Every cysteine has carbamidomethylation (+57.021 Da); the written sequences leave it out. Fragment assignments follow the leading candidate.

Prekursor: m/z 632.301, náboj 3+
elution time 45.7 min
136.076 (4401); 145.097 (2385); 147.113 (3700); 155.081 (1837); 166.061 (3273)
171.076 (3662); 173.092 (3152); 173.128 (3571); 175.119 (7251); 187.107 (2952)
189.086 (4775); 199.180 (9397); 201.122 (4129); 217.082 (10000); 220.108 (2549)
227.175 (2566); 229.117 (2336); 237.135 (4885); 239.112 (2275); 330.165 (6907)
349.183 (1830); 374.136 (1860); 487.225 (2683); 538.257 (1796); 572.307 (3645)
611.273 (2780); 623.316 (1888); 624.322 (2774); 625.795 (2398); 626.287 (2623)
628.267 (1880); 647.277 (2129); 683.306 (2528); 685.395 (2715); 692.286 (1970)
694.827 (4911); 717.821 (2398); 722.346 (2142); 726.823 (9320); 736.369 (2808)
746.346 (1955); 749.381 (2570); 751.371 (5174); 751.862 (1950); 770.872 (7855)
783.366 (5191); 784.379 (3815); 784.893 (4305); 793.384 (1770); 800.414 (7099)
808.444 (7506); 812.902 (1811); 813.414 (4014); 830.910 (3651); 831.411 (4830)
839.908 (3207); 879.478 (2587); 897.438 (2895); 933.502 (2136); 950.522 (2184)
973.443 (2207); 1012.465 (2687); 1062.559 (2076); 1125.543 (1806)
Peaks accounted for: y1+ at 147.11, y5+ at 647.28, y6+ at 746.35, y10++ at 625.80, y11++ at 683.31, y12++ at 726.82, y13++ at 783.37, y14++ at 839.91, b2+ at 217.08, b3+ at 330.17, y12-CH4SO++ at 694.83, y12-H2O++ at 717.82, y13-CH4SO++ at 751.37, a2+ at 189.09
Assignment: TDLISDNFDKVM[Oxidation]ESHK
Estimated confidence: very high
Formula: C80H127N21O30S
Cleavages seen: 8 of 15
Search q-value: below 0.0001
Protein match: Short-chain dehydrogenase (A0A7M7TBH7)
Position in protein: 76-91
Observed mass: 1893.881 Da

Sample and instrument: The sample analysed here came from Nasonia vitripennis. Cleavage enzyme: trypsin. Note that the instrument was Q Exactive HF.